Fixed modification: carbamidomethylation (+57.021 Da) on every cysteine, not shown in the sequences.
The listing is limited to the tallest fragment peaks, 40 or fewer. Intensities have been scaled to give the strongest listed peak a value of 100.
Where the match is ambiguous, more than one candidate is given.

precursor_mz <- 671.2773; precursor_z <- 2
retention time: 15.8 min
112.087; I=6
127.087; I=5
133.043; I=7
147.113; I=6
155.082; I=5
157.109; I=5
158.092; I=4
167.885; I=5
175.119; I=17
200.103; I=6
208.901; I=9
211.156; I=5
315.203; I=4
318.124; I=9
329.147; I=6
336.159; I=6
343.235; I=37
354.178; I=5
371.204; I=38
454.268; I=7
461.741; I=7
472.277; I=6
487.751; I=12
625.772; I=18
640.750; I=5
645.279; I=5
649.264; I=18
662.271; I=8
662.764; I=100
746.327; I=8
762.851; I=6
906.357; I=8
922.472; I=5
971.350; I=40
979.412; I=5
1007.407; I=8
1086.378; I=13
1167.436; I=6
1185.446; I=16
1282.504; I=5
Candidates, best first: {"RVDCNTCTCR": "99%"}
Mods: only the fixed ones; Molecular formula: C48H84N20O19S3; Intensity explained: 63%; Bonds covered: 8 of 9; Taxon: Homo sapiens; Measured neutral mass: 1340.540 Da; Residues the ladder does not order: C4-N5
Marked peaks:
175.119  y(1)
971.350  y(7)
1086.378  y(8)
1185.446  y(9)
371.204  b(3)
645.279  b(5)
746.327  b(6)
906.357  b(7)
1007.407  b(8)
1167.436  b(9)
157.109  y(1)-H2O
158.092  y(1)-NH3
318.124  y(2)-NH3
354.178  b(3)-NH3
979.412  a(8)
662.271  parent-H2O++
662.764  parent-NH3++
112.087  immonium R-NH3
133.043  immonium C(cam)

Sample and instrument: The biological source of the sample is Homo sapiens. Recorded for this sample: material: stimulated saliva; extract: LysC and trypsin digest; method: nano-LC C18 reversed phase, Q Exactive HF, top12 DDA HCD. Precursor fragmentation: HCD.